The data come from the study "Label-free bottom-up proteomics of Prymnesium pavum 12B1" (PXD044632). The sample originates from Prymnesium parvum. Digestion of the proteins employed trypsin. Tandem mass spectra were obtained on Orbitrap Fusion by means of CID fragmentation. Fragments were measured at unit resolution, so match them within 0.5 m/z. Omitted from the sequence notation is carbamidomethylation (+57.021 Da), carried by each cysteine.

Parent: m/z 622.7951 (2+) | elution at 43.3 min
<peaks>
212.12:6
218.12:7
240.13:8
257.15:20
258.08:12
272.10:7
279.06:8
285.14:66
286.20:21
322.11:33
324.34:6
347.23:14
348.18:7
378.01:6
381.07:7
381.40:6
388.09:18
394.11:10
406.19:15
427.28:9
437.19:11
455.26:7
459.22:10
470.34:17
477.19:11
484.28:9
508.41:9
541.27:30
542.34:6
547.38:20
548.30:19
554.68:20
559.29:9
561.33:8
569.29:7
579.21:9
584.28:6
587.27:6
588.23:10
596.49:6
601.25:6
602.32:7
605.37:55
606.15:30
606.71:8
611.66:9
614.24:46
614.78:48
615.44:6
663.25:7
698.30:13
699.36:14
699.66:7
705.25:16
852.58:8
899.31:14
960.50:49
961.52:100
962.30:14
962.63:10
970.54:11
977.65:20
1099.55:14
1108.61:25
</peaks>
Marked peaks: 347.23 (y3 +AEK) | 547.38 (y5 +AE) | 960.50 (y9) | 285.14 (b2 +HF) | 455.26 (b4 +GL) | 698.30 (b6 +QD) | 459.22 (y4-NH3) | 324.34 (b3-H2O) | 437.19 (b4-H2O) | 257.15 (a2) | 427.28 (a4) | 614.24 (precursor-H2O++) | 614.78 (precursor-NH3++)
Proposed peptide: HFGLQDAEAEK (99%)
Modifications: none
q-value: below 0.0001
Protein match: Chromatin-remodeling complex ATPase (AB1Y20_006563, A0AB34IYG2)
Position in protein: 202-212
Protein's organism: Prymnesium parvum
Observed mass: 1243.576 Da